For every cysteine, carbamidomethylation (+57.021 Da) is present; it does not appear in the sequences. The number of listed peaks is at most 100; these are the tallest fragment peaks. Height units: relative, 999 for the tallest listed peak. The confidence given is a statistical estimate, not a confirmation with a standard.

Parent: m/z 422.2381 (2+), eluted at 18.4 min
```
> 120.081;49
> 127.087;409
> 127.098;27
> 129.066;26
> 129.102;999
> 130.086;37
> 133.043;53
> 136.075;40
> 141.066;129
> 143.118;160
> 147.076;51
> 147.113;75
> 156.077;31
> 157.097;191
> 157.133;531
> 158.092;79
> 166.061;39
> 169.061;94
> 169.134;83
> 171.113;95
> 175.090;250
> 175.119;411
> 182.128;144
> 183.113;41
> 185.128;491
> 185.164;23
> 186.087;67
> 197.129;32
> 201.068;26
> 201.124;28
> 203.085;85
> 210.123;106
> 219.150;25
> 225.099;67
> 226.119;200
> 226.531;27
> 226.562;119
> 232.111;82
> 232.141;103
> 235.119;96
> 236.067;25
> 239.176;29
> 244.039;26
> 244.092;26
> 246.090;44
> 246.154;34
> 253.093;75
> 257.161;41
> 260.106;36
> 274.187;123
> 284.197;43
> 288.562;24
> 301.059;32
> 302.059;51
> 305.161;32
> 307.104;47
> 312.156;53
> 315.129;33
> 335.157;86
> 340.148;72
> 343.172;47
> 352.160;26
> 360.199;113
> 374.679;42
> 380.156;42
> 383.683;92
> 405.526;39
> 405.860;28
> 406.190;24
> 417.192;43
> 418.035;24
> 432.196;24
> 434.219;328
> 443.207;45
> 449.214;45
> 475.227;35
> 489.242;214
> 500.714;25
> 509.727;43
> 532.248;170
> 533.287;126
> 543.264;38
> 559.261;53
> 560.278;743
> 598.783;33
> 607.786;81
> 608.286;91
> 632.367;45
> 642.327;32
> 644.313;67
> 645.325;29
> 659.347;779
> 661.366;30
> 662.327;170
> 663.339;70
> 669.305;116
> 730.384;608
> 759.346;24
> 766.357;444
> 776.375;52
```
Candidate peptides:
#1 IAVAENAR | 0.99
Modifications: none | Explained intensity: 35% | Backbone bonds with an ion: 7 of 7 | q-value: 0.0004 | Protein match: Manganese transport regulator (Ferpe_0372, H9UAG9) | Residues: 72-79 | Protein's organism: Fervidobacterium pennivorans | Order taken from the database: none
Fragment annotation: 157.133: a2 | 158.092: y1-NH3 | 175.119: y1 | 185.128: b2 | 246.154: y2 | 284.197: b3 | 315.129: internal-AEN | 343.172: y3-NH3 | 360.199: y3 | 489.242: y4 | 560.278: y5 | 659.347: y6 | 730.384: y7

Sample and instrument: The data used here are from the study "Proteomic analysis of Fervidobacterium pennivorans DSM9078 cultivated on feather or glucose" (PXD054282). Source organism: Fervidobacterium pennivorans DSM 9078. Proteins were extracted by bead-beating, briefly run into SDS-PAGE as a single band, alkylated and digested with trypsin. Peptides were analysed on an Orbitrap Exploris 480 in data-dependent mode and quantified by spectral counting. Enzymatic digestion was performed using trypsin. MS/MS acquired on Orbitrap Exploris 480.